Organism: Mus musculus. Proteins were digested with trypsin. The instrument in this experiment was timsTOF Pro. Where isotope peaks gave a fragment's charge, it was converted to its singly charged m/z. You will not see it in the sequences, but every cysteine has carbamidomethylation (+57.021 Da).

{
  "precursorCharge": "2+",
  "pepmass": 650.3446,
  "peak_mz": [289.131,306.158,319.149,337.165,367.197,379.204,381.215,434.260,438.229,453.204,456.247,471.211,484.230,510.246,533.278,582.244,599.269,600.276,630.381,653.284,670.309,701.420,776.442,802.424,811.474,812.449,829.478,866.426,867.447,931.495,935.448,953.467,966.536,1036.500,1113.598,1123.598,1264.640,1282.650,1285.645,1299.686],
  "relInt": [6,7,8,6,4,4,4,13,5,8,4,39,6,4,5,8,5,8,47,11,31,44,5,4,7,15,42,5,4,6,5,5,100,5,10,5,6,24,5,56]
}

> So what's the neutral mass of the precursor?
1298.675 Da, the result of (m/z minus 1.00728) times 2.

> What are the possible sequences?
1) WFHQAPVSTVK (99%)

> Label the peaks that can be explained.
966.54 -> y9 | 1299.69 -> precursor | 630.38 -> y6 | 701.42 -> y7 | 829.48 -> y8 | 471.21 -> b3 | 670.31 -> b5 | 812.45 -> y8-NH3 | 434.26 -> y4 | 653.28 -> b5-NH3 | 1113.60 -> y10 | 453.20 -> b3-H2O | 582.24 -> b4-NH3 | 811.47 -> y8-H2O | 306.16 -> a2 | 484.23 -> int(FHQA) | 953.47 -> b8 | 599.27 -> b4 | 935.45 -> b8-H2O | 866.43 -> b7 | 1036.50 -> b9-H2O

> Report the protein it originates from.
Epididymal secretory glutathione peroxidase (Gpx5, P21765), residues 198 to 208.

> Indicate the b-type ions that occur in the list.
b3, b4, b5, b7 and b8.

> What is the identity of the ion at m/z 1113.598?
Peak m/z 1113.598 -> y10: the last 10 residues (FHQAPVSTVK), charge 1+.

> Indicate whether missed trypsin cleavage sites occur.
None were missed.